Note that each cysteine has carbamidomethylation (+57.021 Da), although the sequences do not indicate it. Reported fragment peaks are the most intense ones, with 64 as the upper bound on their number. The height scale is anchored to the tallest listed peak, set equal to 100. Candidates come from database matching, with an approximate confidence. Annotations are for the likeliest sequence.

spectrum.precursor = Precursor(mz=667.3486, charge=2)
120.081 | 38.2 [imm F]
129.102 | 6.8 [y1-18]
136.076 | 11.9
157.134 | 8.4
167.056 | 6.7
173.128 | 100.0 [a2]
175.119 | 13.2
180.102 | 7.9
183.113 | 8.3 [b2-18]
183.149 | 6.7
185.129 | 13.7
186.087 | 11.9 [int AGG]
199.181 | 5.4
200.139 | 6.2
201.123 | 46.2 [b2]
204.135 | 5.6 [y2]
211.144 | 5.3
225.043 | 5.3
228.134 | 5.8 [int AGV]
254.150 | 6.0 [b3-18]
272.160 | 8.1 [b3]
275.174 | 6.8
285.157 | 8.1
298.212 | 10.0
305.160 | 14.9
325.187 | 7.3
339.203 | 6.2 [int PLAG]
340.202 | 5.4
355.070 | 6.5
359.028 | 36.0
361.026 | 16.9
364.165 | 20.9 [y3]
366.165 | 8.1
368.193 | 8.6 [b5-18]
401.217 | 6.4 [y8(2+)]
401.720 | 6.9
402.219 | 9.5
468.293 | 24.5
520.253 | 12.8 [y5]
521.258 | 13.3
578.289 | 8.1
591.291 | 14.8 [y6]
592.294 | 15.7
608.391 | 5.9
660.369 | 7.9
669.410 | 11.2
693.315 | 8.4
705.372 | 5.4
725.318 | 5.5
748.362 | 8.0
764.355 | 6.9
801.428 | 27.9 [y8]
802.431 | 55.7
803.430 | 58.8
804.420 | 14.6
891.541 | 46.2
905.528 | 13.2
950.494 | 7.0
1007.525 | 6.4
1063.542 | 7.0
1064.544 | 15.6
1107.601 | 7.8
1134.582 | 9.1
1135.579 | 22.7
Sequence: SIAGGFPLAGVCGK
Est. probability: 99%
Modified residues: only the fixed ones
Elemental formula: C59H96N16O17S
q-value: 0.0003
Stretches of unproven order: S1-I2, G4-F6, P7-L8, G10-V11, G13-K14

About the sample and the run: The digesting enzyme was trypsin. Acquisition details: instrument Q Exactive Plus, fragmentation HCD.